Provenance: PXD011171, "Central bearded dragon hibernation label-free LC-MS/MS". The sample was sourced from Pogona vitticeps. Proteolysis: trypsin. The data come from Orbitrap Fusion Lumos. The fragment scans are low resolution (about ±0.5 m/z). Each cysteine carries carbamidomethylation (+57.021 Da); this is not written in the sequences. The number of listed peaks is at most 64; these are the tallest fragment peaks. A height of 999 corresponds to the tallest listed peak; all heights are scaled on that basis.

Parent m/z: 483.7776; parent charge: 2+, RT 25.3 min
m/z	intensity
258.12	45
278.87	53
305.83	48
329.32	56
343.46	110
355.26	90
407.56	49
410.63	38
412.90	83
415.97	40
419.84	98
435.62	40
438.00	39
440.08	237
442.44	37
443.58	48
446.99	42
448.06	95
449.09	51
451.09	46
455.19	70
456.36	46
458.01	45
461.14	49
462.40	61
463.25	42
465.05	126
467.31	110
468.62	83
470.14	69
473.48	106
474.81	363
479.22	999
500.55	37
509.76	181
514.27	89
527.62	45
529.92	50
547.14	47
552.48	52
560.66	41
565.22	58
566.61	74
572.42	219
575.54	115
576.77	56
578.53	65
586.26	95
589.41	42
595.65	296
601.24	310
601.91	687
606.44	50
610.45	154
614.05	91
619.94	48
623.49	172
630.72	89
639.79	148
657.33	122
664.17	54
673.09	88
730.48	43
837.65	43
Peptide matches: {"AADVHAVRK": "very high"}
Theoretical neutral mass: 965.5407 Da
Explained intensity: 13%
Bonds covered: 5 of 8
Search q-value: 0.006
Order not shown by the fragments: V7-K9
Fragment ions:
258.12	45	b3+
278.87	53	?
305.83	48	?
329.32	56	?
343.46	110	?
355.26	90	y6++
407.56	49	?
410.63	38	?
412.90	83	y7++
415.97	40	?
419.84	98	?
435.62	40	?
438.00	39	?
440.08	237	?
442.44	37	?
443.58	48	?
446.99	42	?
448.06	95	?
449.09	51	?
451.09	46	?
455.19	70	?
456.36	46	?
458.01	45	?
461.14	49	?
462.40	61	?
463.25	42	?
465.05	126	?
467.31	110	?
468.62	83	?
470.14	69	?
473.48	106	y4+
474.81	363	precursor-H2O++
479.22	999	?
500.55	37	?
509.76	181	?
514.27	89	?
527.62	45	?
529.92	50	?
547.14	47	?
552.48	52	?
560.66	41	?
565.22	58	b6+
566.61	74	?
572.42	219	?
575.54	115	?
576.77	56	?
578.53	65	?
586.26	95	?
589.41	42	?
595.65	296	?
601.24	310	?
601.91	687	?
606.44	50	?
610.45	154	y5+
614.05	91	?
619.94	48	?
623.49	172	?
630.72	89	?
639.79	148	?
657.33	122	?
664.17	54	?
673.09	88	?
730.48	43	?
837.65	43	?